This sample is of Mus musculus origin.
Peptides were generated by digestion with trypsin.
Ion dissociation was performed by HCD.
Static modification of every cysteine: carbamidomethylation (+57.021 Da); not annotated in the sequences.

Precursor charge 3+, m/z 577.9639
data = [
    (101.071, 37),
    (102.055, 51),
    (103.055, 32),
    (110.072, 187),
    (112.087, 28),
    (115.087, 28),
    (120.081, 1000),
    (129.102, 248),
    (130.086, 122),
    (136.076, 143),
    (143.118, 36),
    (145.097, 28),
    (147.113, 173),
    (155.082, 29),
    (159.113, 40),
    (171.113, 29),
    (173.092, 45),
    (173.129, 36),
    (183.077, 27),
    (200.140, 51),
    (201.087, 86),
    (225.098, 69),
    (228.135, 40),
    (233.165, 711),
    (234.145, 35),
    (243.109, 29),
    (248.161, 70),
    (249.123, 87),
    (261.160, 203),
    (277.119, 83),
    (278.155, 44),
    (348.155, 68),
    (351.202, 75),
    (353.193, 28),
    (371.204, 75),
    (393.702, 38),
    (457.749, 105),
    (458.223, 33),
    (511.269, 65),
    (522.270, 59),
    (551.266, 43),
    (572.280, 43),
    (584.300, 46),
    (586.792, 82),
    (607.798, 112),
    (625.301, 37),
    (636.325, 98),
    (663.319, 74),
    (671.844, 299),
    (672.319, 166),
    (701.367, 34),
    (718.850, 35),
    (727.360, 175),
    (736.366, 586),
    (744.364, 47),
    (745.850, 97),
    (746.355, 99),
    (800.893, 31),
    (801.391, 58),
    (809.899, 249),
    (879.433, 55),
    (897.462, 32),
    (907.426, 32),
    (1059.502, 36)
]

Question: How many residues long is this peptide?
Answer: The peptide has 15 residues.

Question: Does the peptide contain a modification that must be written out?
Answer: No, nothing to report.

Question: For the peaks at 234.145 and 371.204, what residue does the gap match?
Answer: The step is 137.059; histidine (H) has residue mass 137.059 and matches it.

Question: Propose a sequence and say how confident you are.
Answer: LFEAVEEGRSSRHSK
Confidence: 0.99

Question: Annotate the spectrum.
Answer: 147.113 is y(1), 234.145 is y(2), 371.204 is y(3), 701.367 is y(6), 457.749 is y(8) 2+, 522.270 is y(9) 2+, 586.792 is y(10) 2+, 636.325 is y(11) 2+, 671.844 is y(12) 2+, 736.366 is y(13) 2+, 809.899 is y(14) 2+, 261.160 is b(2), 129.102 is y(1)-H2O, 130.086 is y(1)-NH3, 353.193 is y(3)-H2O, 897.462 is y(8)-NH3, 727.360 is y(13)-H2O 2+, 800.893 is y(14)-H2O 2+, 801.391 is y(14)-NH3 2+, 551.266 is b(10)-NH3 2+, 233.165 is a(2), 143.118 is int AV-CO, 171.113 is int AV, 173.092 is int EA-CO, 183.077 is int EA-H2O, 201.087 is int EA, 225.098 is int HS, 249.123 is int FE-CO, 277.119 is int FE, 348.155 is int FEA, 102.055 is immonium E, 110.072 is immonium H, 112.087 is immonium R-NH3, 120.081 is immonium F

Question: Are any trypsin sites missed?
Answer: Yes: after R9 and R12 (2 in all).

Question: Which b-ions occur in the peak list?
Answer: b2.